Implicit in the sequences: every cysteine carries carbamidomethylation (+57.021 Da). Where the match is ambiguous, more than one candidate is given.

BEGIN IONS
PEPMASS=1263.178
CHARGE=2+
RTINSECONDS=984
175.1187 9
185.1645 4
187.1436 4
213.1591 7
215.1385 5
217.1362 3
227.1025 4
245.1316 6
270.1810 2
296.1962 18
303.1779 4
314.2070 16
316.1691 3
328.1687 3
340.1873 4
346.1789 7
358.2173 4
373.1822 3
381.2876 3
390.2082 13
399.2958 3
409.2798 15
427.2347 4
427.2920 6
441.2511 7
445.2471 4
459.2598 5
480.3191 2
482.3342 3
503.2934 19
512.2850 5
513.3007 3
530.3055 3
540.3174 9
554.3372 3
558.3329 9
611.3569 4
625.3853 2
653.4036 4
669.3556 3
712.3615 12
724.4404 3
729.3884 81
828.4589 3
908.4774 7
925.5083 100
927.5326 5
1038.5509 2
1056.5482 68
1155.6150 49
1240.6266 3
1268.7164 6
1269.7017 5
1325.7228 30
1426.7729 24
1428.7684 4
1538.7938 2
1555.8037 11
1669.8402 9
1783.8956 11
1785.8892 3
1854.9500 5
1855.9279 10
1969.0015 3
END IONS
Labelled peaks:
m/z 175.1187: y1
m/z 303.1779: y2
m/z 390.2082: y3
m/z 503.2934: y4
m/z 729.3884: y6
m/z 828.4589: y7
m/z 925.5083: y8
m/z 1056.5482: y9
m/z 1155.6150: y10
m/z 1268.7164: y11
m/z 1325.7228: y12
m/z 1426.7729: y13
m/z 1555.8037: y14
m/z 1669.8402: y15
m/z 1783.8956: y16
m/z 1854.9500: y17
m/z 213.1591: b2
m/z 314.2070: b3
m/z 427.2920: b4
m/z 558.3329: b5
m/z 373.1822: y3-NH3
m/z 712.3615: y6-NH3
m/z 908.4774: y8-NH3
m/z 1038.5509: y9-H2O
m/z 1538.7938: y14-NH3
m/z 296.1962: b3-H2O
m/z 409.2798: b4-H2O
m/z 540.3174: b5-H2O
m/z 653.4036: b6-H2O
m/z 724.4404: b7-H2O
m/z 1240.6266: b12-NH3
m/z 185.1645: a2
m/z 399.2958: a4
m/z 187.1436: internal TI-CO
m/z 215.1385: internal TI
m/z 217.1362: internal IM-CO
m/z 227.1025: internal PE
m/z 245.1316: internal IM
m/z 270.1810: internal GIV
m/z 316.1691: internal MLA
m/z 328.1687: internal VMP
m/z 340.1873: internal PEI
m/z 346.1789: internal TIM
m/z 358.2173: internal IML
m/z 427.2347: internal VMPV
m/z 441.2511: internal IVMP
m/z 445.2471: internal VTIM
m/z 459.2598: internal TIML
Best match: LVTIMLANNETGIVMPVPEISQR
Assignment confidence: confident, 99%
Other contenders: none found
Modified residues: none
Calculated monoisotopic mass: 2524.3393 Da
Explained intensity: 91%
Cleavages seen: 20 of 22
Residues the ladder does not order: L1-V2, P18-E19

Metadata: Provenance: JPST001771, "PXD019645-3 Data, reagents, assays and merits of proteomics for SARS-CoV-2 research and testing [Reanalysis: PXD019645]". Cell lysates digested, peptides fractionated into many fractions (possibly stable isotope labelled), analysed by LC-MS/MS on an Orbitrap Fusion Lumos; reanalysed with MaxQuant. Sample details: material: cells. Protease for the digest: trypsin. Instrument: Orbitrap Fusion Lumos.